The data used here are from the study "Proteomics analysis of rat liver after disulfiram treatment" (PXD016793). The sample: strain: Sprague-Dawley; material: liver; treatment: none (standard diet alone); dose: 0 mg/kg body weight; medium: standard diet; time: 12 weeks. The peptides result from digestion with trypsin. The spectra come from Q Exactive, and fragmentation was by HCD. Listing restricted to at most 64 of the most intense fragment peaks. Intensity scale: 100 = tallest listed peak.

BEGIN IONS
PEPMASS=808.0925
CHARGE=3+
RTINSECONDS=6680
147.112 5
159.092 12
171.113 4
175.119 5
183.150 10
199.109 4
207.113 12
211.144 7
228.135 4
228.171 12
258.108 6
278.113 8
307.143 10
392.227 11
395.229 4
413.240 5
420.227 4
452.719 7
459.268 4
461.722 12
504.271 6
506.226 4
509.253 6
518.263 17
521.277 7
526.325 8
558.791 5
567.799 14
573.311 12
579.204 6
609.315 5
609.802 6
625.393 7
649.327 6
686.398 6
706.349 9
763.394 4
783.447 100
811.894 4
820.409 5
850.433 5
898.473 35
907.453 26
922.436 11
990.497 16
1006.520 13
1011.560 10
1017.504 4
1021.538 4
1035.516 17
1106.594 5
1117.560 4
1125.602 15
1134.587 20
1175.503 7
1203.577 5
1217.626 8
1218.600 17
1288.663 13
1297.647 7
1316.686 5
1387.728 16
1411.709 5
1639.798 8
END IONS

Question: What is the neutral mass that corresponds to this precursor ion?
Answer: Computed: 2421.256 Da. Method: (m/z − 1.00728) × 3.

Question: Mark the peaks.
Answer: 175.119 -> y_1 +R; 459.268 -> y_4 +NLG; 573.311 -> y_5 +N; 686.398 -> y_6 +L; 783.447 -> y_7 +P; 392.227 -> y_7++; 898.473 -> y_8 +D; 1011.560 -> y_9 +L; 1125.602 -> y_10 +N; 1288.663 -> y_11 +Y; 1387.728 -> y_12 +V; 258.108 -> b_3 +EGA; 922.436 -> b_8; 461.722 -> b_8++; 1035.516 -> b_9 +I; 518.263 -> b_9++; 1134.587 -> b_10 +V; 567.799 -> b_10++; 1297.647 -> b_11 +Y; 649.327 -> b_11++; 1411.709 -> b_12 +N; 706.349 -> b_12++; 1639.798 -> b_14 +LD; 820.409 -> b_14++; 452.719 -> b_8-H2O++; 1017.504 -> b_9-H2O; 509.253 -> b_9-H2O++; 1117.560 -> b_10-NH3; 558.791 -> b_10-H2O++; 811.894 -> b_14-NH3++; 1106.594 -> a_10; 171.113 -> int(LG); 183.150 -> int(PL-CO); 211.144 -> int(PL); 228.135 -> int(NL); 278.113 -> int(YN); 506.226 -> int(YNLD)

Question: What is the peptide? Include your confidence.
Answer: EGAIHREEIVYNLDPLNNLGR [probable]

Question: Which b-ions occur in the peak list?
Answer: b3, b8, b9, b10, b11, b12 and b14.